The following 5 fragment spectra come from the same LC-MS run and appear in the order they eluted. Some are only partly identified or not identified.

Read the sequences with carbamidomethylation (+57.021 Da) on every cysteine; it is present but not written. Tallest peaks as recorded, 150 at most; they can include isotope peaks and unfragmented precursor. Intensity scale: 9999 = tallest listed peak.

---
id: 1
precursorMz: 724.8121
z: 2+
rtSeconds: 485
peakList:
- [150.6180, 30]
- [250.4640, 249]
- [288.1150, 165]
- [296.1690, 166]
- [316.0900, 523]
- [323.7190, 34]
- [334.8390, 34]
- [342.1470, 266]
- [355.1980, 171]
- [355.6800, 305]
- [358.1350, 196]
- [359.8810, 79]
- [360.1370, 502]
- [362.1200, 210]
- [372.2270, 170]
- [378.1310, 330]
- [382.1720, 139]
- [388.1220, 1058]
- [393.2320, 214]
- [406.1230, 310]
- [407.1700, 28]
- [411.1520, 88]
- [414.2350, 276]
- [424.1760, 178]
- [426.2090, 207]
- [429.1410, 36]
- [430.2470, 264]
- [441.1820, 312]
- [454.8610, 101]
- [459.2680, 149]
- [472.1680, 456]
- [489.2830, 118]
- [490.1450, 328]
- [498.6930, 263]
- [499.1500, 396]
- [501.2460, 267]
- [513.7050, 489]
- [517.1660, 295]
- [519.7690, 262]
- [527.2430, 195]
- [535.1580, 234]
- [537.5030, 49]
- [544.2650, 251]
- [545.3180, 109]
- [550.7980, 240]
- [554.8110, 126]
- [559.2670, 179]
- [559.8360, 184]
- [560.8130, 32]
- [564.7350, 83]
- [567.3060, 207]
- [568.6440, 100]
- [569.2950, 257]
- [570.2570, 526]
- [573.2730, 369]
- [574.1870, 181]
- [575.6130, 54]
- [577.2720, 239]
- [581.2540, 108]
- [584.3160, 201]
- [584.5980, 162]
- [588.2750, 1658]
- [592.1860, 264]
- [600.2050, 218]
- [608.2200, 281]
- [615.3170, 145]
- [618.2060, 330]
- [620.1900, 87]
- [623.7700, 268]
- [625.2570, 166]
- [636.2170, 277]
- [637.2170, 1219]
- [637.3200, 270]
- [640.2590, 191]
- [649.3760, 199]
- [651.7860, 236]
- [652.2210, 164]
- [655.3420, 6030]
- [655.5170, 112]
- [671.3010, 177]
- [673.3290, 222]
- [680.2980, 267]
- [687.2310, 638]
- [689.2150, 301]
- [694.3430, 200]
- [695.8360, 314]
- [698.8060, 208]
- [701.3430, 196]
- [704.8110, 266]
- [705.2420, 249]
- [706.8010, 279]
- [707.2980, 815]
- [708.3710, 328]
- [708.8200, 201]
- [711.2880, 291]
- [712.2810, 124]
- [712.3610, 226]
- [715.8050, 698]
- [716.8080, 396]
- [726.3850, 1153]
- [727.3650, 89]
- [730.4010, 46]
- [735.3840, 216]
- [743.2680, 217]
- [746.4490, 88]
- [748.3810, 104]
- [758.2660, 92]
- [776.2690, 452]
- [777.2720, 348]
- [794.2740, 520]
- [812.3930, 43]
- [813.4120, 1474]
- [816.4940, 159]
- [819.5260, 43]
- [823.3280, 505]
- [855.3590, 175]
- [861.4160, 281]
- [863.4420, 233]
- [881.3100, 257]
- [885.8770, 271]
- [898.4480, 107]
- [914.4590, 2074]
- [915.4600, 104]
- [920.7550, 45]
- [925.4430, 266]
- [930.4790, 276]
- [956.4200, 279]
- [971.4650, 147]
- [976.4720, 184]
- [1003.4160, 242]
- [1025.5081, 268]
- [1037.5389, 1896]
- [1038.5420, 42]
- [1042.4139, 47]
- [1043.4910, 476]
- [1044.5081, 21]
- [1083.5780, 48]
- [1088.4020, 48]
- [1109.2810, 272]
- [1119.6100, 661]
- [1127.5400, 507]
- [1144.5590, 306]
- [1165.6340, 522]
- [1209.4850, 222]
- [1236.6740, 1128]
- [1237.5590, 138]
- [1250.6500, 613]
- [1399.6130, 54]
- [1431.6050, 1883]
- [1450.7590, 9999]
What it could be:
1. [+27.9949]-M[+15.9949]ETETSAPGEQPK, 85%
2. other, 15%
Mods: formylation on the N-terminus and oxidation on M1; Intensity explained: 28%
Ion assignments:
  372.2270 y3+
  655.3420 y6+
  813.4120 y8+
  914.4590 y9+
  1043.4910 y10+
  1144.5590 y11+
  406.1230 b3+
  636.2170 b5+
  794.2740 b7+
  355.1980 y3-NH3+
  637.3200 y6-H2O+
  708.3710 y7-H2O+
  1025.5081 y10-H2O+
  1127.5400 y11-NH3+
  388.1220 b3-H2O+
  517.1660 b4-H2O+
  618.2060 b5-H2O+
  705.2420 b6-H2O+
  776.2690 b7-H2O+
  378.1310 a3+
  608.2200 a5+
  715.8050 parent-H2O++
  777.2720 b7-H2O+ iso1
  915.4600 y9+ iso1

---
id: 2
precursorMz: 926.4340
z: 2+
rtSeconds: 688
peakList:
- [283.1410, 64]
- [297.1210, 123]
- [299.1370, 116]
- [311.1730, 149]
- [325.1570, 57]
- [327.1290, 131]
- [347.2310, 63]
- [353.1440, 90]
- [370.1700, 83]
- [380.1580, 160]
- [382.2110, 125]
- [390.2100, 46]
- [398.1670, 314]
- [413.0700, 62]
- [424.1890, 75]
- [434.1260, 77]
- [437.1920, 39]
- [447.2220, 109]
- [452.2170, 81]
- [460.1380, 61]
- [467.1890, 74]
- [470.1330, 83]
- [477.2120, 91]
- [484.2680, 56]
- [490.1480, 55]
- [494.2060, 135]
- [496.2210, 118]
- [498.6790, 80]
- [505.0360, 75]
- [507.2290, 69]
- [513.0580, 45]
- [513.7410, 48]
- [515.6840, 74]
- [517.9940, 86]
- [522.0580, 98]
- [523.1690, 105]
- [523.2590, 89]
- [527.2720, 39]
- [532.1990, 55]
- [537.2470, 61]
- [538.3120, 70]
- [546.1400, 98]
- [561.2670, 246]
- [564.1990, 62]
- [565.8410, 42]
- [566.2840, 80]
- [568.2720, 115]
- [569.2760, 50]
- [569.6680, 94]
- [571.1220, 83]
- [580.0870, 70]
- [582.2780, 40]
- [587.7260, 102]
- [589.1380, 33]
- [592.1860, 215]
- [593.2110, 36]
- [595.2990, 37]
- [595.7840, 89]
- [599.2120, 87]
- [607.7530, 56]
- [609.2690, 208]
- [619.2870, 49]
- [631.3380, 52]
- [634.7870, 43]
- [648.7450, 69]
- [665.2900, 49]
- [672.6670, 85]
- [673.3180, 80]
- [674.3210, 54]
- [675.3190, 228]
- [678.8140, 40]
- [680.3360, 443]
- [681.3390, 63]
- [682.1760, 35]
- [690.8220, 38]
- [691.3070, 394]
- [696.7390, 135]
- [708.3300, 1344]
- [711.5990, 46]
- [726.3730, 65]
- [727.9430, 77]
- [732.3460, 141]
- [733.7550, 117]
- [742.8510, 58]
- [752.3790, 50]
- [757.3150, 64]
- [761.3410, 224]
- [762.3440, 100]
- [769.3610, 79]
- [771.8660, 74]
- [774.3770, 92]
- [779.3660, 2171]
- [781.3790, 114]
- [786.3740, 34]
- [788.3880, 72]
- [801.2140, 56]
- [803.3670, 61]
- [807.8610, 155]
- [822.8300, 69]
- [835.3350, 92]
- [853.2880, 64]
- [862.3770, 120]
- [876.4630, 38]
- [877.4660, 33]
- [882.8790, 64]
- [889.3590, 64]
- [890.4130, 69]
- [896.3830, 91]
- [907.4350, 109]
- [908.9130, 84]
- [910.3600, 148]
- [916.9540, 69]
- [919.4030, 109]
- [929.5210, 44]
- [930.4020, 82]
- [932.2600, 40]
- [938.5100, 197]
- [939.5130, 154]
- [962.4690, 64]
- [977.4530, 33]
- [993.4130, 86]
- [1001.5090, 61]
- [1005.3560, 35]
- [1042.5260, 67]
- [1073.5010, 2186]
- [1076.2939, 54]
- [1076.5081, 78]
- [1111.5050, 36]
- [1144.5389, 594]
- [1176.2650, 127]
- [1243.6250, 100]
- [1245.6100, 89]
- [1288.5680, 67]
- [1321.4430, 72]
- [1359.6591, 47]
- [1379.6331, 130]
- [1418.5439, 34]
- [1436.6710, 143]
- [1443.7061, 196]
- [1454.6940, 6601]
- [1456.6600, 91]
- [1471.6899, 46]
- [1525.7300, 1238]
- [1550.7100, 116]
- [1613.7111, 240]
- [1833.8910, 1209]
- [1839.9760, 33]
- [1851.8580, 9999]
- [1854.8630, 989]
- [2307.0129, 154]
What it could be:
1. TD[-18.0106]GAAPNVAPSDVGGGGGTNR, 20%
2. T[-18.0106]DGAAPNVAPSDVGGGGGTNR, 20%
3. other, 60%
Ion assignments, taking the likeliest candidate:
  390.2100 y3+
  447.2220 y4+
  561.2670 y6+
  675.3190 y8+
  774.3770 y9+
  1073.5010 y12+
  537.2470 y12++
  1144.5389 y13+
  1243.6250 y14+
  1454.6940 y16+
  1525.7300 y17+
  327.1290 b4+
  398.1670 b5+
  609.2690 b7+
  708.3300 b8+
  779.3660 b9+
  1436.6710 y16-H2O+
  380.1580 b5-H2O+
  477.2120 b6-H2O+
  691.3070 b8-NH3+
  299.1370 a4+
  370.1700 a5+
  680.3360 a8+
  1851.8580 parent+
  283.1410 int APN
  297.1210 int D[-18.0106]GAA
  311.1730 int PNV
  382.2110 int APNV
  681.3390 a8+ iso1

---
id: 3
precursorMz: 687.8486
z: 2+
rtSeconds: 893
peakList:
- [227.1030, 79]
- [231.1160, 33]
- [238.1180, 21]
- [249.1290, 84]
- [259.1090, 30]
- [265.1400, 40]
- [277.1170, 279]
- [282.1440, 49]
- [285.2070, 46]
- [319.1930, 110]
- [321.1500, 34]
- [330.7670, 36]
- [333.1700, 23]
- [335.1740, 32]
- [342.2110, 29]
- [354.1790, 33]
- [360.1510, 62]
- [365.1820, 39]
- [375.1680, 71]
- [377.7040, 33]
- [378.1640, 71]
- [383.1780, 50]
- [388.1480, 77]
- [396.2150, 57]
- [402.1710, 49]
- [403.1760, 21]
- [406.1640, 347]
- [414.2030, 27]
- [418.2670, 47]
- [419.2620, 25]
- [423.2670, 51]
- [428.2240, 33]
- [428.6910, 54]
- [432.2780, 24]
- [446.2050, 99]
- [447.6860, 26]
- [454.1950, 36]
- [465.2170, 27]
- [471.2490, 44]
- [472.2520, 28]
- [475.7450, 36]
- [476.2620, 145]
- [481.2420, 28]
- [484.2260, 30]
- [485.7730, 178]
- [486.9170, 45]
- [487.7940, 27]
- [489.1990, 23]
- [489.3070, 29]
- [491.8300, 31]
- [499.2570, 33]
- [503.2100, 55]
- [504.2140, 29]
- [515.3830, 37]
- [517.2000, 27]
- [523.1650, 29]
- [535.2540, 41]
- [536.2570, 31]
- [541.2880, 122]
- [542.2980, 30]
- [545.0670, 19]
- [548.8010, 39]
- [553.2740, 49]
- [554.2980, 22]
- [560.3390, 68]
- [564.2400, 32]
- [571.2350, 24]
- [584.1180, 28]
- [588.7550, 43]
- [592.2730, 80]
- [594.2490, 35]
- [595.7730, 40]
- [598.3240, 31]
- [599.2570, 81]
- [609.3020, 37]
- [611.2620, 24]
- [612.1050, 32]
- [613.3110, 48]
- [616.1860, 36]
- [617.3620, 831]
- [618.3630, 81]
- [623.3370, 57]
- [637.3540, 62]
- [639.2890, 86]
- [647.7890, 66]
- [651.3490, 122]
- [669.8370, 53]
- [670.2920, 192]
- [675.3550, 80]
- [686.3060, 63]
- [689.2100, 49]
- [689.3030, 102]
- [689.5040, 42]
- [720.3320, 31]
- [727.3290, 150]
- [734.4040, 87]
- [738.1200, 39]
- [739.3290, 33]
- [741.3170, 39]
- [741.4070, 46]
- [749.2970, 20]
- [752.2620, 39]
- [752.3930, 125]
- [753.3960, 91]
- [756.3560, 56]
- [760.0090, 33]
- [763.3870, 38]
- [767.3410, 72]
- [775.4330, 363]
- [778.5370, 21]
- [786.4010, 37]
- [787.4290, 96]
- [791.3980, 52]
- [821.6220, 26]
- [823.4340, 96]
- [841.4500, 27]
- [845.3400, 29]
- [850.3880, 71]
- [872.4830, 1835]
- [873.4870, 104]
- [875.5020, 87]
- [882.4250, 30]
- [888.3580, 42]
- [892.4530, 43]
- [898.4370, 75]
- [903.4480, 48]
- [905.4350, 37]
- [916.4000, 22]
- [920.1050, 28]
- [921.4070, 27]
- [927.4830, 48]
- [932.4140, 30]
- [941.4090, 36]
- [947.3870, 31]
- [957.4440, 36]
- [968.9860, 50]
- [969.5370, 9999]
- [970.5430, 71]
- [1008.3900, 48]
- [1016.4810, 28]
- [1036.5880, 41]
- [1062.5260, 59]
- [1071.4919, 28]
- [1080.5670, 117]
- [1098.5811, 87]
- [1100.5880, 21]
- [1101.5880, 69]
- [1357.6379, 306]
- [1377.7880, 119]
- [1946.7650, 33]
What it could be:
1. EFEPPSAGAAVTAK, 90%
Mods: none; Intensity explained: 71%
Ion assignments:
  319.1930 y3+
  418.2670 y4+
  489.3070 y5+
  560.3390 y6+
  617.3620 y7+
  775.4330 y9+
  872.4830 y10+
  969.5370 y11+
  1098.5811 y12+
  623.3370 y13++
  277.1170 b2+
  406.1640 b3+
  503.2100 b4+
  957.4440 b10+
  476.2620 y11-H2O++
  1080.5670 y12-H2O+
  541.2880 y12-NH3++
  259.1090 b2-H2O+
  388.1480 b3-H2O+
  378.1640 a3+
  227.1030 int EP
  282.1440 int PPS
  481.2420 int PPSAGA
  504.2140 b4+ iso1
  618.3630 y7+ iso1
  873.4870 y10+ iso1
  970.5430 y11+ iso1

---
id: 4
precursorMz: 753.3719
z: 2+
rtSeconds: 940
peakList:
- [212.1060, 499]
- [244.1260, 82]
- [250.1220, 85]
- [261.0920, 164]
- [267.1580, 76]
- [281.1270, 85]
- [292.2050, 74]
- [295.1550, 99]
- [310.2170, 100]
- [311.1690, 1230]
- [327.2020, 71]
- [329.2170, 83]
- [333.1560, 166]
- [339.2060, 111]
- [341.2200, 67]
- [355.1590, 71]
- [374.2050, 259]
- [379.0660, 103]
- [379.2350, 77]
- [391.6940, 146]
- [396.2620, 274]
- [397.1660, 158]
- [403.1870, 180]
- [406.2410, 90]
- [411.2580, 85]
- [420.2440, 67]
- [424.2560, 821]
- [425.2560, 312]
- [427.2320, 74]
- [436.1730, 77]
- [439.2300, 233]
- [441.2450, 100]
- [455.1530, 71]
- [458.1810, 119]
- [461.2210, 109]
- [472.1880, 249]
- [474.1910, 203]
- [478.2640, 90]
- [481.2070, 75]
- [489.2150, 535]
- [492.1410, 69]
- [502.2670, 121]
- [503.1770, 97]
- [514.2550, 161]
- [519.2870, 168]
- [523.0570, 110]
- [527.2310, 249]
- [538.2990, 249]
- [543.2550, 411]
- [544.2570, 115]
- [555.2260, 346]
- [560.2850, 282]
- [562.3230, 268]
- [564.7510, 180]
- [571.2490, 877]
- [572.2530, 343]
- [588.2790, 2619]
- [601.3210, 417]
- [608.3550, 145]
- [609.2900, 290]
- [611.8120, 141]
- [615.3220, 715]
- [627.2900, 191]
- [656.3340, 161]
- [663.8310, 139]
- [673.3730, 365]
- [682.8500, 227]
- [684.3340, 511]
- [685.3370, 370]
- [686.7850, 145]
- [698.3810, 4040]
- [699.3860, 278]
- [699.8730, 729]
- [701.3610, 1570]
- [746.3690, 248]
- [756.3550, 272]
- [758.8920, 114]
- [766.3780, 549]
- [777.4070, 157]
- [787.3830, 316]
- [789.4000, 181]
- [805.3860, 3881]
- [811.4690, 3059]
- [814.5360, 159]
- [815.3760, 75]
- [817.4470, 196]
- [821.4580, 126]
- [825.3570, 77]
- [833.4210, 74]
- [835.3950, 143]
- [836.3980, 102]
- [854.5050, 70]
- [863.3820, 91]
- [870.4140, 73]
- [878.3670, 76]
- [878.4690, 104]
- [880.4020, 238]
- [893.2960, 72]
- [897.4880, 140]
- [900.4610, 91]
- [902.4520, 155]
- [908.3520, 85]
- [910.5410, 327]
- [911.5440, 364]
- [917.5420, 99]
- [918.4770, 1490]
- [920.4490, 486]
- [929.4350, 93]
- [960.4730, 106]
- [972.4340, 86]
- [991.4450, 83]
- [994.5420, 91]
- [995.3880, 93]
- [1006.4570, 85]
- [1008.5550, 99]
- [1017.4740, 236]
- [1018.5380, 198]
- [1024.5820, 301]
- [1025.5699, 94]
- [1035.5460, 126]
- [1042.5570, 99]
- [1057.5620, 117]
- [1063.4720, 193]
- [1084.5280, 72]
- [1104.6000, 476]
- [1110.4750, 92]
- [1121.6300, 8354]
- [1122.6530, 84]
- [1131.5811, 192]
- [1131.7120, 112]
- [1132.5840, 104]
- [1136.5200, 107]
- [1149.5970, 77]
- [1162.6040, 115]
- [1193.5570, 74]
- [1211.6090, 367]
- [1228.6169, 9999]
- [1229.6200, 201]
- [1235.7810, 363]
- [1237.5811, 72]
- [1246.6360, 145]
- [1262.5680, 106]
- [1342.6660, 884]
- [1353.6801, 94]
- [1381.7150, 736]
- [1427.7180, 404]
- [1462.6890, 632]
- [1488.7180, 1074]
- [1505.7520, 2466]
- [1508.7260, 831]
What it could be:
1. YNPNVLP[+15.9949]VQCTGK, 50%
2. other, 50%
Ion assignments:
  805.3860 y7+
  918.4770 y8+
  1131.5811 y10+
  1228.6169 y11+
  1342.6660 y12+
  489.2150 b4+
  588.2790 b5+
  701.3610 b6+
  787.3830 y7-H2O+
  900.4610 y8-H2O+
  1211.6090 y11-NH3+
  261.0920 b2-NH3+
  472.1880 b4-NH3+
  571.2490 b5-NH3+
  684.3340 b6-NH3+
  250.1220 a2+
  560.2850 a5+
  311.1690 int PNV
  327.2020 int NVL
  424.2560 int PNVL
  425.2560 int PNVL iso1
  572.2530 b5-NH3+ iso1
  685.3370 b6-NH3+ iso1
  1132.5840 y10+ iso1
  1229.6200 y11+ iso1

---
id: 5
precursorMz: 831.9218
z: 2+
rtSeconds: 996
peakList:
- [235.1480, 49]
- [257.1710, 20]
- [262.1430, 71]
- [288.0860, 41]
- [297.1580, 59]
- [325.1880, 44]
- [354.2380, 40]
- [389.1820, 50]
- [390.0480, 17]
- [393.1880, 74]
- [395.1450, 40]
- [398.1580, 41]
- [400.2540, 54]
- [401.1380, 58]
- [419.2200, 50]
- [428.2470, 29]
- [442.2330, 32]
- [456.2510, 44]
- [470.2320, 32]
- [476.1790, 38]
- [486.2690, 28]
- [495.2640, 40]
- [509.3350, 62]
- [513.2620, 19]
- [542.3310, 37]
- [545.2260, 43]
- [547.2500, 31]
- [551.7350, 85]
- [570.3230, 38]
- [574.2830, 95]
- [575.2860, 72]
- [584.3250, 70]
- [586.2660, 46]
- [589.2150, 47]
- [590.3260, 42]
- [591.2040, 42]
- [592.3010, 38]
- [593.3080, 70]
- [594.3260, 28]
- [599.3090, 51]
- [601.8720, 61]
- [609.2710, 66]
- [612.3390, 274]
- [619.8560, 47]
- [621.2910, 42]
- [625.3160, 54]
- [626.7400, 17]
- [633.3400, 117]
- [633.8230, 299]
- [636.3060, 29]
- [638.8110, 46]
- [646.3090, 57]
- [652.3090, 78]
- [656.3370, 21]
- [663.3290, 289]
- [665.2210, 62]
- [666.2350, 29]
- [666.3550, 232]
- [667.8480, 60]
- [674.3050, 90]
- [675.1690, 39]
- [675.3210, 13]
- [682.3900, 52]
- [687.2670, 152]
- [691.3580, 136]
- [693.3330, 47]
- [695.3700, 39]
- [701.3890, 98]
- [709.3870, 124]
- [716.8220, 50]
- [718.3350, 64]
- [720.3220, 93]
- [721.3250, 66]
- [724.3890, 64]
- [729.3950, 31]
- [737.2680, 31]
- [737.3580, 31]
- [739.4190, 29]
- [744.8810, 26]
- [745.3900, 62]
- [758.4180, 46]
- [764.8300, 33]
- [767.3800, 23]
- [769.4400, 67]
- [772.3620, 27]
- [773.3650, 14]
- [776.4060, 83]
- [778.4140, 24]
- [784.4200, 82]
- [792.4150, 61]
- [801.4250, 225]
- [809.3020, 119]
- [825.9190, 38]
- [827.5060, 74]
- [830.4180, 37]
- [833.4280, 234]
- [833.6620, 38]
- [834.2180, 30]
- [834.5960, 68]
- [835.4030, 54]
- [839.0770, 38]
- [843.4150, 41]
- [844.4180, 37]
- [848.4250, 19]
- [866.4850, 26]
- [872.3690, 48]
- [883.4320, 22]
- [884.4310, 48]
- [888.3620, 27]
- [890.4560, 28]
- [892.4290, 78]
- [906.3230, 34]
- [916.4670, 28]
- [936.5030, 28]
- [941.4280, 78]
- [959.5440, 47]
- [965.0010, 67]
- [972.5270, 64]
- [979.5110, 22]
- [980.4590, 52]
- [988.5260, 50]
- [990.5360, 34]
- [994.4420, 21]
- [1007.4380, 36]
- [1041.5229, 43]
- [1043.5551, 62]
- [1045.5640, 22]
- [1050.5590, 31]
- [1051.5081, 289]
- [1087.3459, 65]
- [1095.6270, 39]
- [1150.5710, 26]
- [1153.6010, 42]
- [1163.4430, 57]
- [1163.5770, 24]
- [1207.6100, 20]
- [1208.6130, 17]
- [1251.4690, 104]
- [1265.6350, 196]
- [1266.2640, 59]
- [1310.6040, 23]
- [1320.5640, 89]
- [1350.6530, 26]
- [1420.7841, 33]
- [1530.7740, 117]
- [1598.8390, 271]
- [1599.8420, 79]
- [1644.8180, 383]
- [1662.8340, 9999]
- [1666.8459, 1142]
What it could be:
1. [+27.9949]-KADIGVAM[+15.9949]GIAGSDVSK, 30%
2. other, 70%
Ion assignments:
  592.3010 y6+
  663.3290 y7+
  776.4060 y8+
  980.4590 y10+
  1051.5081 y11+
  1150.5710 y12+
  1207.6100 y13+
  456.2510 b4+
  513.2620 b5+
  612.3390 b6+
  574.2830 y6-H2O+
  646.3090 y7-NH3+
  758.4180 y8-H2O+
  916.4670 y10-CH4SO+
  744.8810 y16-H2O++
  495.2640 b5-H2O+
  594.3260 b6-H2O+
  666.3550 b7-NH3+
  599.3090 b13-H2O++
  428.2470 a4+
  1662.8340 parent+
  575.2860 y6-H2O+ iso1
  1208.6130 y13+ iso1

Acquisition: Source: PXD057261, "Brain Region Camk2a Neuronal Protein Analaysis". Taxon: Mus musculus. Camk2a+ excitatory neurons in mice were labelled in vivo with a cell-type-specific BONCAT tool (mutant PheRS expressed under Camk2a-Cre), brain regions were dissected, and labelled nascent proteins were enriched and analysed by LC-MS. These runs compare cortex from a BONCAT transgenic mouse with a wild-type background control to identify labelled neuronal proteins. Sample conditions: extract: BONCAT-labelled protein enrichment (DBCO beads). The proteins underwent trypsin digestion. The experiment used timsTOF Pro as its mass spectrometer.